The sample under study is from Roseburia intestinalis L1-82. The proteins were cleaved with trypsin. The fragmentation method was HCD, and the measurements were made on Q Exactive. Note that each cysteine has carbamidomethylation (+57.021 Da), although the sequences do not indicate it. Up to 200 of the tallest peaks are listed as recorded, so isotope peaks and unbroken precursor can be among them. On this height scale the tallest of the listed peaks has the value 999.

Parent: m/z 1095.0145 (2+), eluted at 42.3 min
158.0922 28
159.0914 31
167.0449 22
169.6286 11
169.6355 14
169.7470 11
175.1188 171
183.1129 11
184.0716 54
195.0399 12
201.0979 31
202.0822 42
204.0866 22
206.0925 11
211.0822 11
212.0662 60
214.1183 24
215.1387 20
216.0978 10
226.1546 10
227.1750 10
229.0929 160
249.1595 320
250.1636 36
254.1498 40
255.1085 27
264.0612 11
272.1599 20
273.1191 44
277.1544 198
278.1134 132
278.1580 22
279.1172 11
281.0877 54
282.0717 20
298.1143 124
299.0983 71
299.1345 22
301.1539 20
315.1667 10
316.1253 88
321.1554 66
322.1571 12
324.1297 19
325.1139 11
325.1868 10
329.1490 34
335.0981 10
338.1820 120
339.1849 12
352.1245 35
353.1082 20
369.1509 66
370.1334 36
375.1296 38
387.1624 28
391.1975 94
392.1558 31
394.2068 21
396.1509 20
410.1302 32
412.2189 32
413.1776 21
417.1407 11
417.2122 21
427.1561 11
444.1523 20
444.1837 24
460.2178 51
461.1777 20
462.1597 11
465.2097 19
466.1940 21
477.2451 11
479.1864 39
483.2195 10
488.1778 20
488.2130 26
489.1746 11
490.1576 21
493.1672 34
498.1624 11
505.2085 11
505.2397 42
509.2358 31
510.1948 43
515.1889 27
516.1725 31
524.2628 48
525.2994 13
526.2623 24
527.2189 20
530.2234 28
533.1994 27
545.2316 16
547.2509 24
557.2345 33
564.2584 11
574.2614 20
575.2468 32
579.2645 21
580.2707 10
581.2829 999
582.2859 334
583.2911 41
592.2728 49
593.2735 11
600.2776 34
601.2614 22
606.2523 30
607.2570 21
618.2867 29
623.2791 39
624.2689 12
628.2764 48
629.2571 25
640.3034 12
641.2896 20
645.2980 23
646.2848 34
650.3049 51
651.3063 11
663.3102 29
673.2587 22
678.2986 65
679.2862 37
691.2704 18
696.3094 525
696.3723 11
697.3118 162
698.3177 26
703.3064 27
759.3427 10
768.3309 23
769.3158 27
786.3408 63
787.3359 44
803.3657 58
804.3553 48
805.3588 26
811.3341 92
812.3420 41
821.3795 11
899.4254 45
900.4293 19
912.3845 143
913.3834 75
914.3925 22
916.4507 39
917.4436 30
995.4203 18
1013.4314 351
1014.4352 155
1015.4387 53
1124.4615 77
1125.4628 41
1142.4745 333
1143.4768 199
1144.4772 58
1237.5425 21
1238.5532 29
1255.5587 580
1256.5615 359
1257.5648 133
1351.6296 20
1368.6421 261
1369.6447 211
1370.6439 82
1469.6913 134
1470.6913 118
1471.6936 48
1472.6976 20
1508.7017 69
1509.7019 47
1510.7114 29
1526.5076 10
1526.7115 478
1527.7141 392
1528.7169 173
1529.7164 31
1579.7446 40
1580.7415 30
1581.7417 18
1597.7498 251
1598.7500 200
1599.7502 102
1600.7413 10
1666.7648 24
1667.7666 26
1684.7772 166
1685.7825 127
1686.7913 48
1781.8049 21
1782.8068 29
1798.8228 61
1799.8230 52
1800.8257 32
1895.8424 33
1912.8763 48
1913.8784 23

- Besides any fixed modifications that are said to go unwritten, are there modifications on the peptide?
  Yes. Reportable: deamidation on N15.

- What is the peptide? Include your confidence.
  {"LYNNSAGTILETTDN(+0.98)GWYR": "99%"}

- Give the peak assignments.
  - y1-NH3, 158.0922
- W immonium, 159.0914
- y1, 175.1188
- internal NS-H2O, 184.0716
- internal NN-CO, 201.0979
- internal NS, 202.0822
- internal TI, 215.1387
- internal SAG, 216.0978
- internal IL, 227.1750
- internal NN, 229.0929
- a2, 249.1595
- a2 isotope, 250.1636
- internal GTI-H2O, 254.1498
- internal NSA-H2O, 255.1085
- internal GTI, 272.1599
- internal NSA, 273.1191
- b2, 277.1544
- internal YN, 278.1134
- b2 isotope, 278.1580
- internal YN isotope, 279.1172
- internal NNS-H2O, 298.1143
- internal NNS, 316.1253
- y2-NH3, 321.1554
- y2-NH3 isotope, 322.1571
- y2, 338.1820
- y2 isotope, 339.1849
- internal NNSA, 387.1624
- b3, 391.1975
- internal YNN, 392.1558
- a4, 477.2451
- internal YNNS, 479.1864
- b4-NH3, 488.2130
- b4, 505.2397
- y3, 524.2628
- y4-NH3, 564.2584
- b5-H2O, 574.2614
- b5-NH3, 575.2468
- y4, 581.2829
- y4 isotope, 582.2859
- y4 2nd isotope, 583.2911
- b5, 592.2728
- b5 isotope, 593.2735
- y10^2+, 628.2764
- b6-H2O, 645.2980
- b6-NH3, 646.2848
- b6, 663.3102
- y5-NH3, 679.2862
- y5, 696.3094
- y5 isotope, 697.3118
- y5 2nd isotope, 698.3177
- b7-NH3, 703.3064
- b8-H2O, 803.3657
- b8-NH3, 804.3553
- b8-NH3 isotope, 805.3588
- y6, 811.3341
- y6 isotope, 812.3420
- b8, 821.3795
- y7, 912.3845
- y7 isotope, 913.3834
- y7 2nd isotope, 914.3925
- b9-H2O, 916.4507
- y8-H2O, 995.4203
- y8, 1013.4314
- y8 isotope, 1014.4352
- y8 2nd isotope, 1015.4387
- y9-H2O, 1124.4615
- y9-H2O isotope, 1125.4628
- y9, 1142.4745
- y9 isotope, 1143.4768
- y9 2nd isotope, 1144.4772
- y10-H2O, 1237.5425
- y10-H2O isotope, 1238.5532
- y10, 1255.5587
- y10 isotope, 1256.5615
- y10 2nd isotope, 1257.5648
- y11, 1368.6421
- y11 isotope, 1369.6447
- y11 2nd isotope, 1370.6439
- y12, 1469.6913
- y12 isotope, 1470.6913
- y12 2nd isotope, 1471.6936
- y12 3rd isotope, 1472.6976
- y13-H2O, 1508.7017
- y13-H2O isotope, 1509.7019
- y13-H2O 2nd isotope, 1510.7114
- y13, 1526.7115
- y13 isotope, 1527.7141
- y13 2nd isotope, 1528.7169
- y13 3rd isotope, 1529.7164
- y14-H2O, 1579.7446
- y14-H2O isotope, 1580.7415
- y14-H2O 2nd isotope, 1581.7417
- y14, 1597.7498
- y14 isotope, 1598.7500
- y14 2nd isotope, 1599.7502
- y14 3rd isotope, 1600.7413
- y15-H2O, 1666.7648
- y15-NH3, 1667.7666
- y15, 1684.7772
- y15 isotope, 1685.7825
- y15 2nd isotope, 1686.7913
- y16-NH3, 1781.8049
- y16-NH3 isotope, 1782.8068
- y16, 1798.8228
- y16 isotope, 1799.8230
- y16 2nd isotope, 1800.8257
- y17-NH3, 1895.8424
- y17, 1912.8763
- y17 isotope, 1913.8784